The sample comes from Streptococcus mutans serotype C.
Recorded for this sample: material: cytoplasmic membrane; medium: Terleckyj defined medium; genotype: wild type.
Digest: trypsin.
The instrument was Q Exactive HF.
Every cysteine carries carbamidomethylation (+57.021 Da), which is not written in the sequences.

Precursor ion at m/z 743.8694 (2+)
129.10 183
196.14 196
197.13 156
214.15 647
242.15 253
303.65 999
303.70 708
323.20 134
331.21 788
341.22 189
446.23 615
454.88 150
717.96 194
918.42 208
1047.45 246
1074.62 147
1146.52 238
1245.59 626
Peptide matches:
  QIVVEDELDN(+0.98)GVR [very strong, 99%]
Formula: C62H103N17O25; Calculated mass: 1485.7311 Da; Matched intensity: 59%; Backbone bonds with an ion: 6 of 12; Protein match: 3-dehydroquinate synthase (aroB, Q8DUW2); Position in protein: 227-239; Residues the ladder does not order: Q1-I2, D6-D9, G11-R13
Peak assignments: a2 214.15; b2 242.15; b3-H2O 323.20; y3 331.21; b3 341.22; y4 446.23; y8 918.42; y9 1047.45; y10 1146.52; y11 1245.59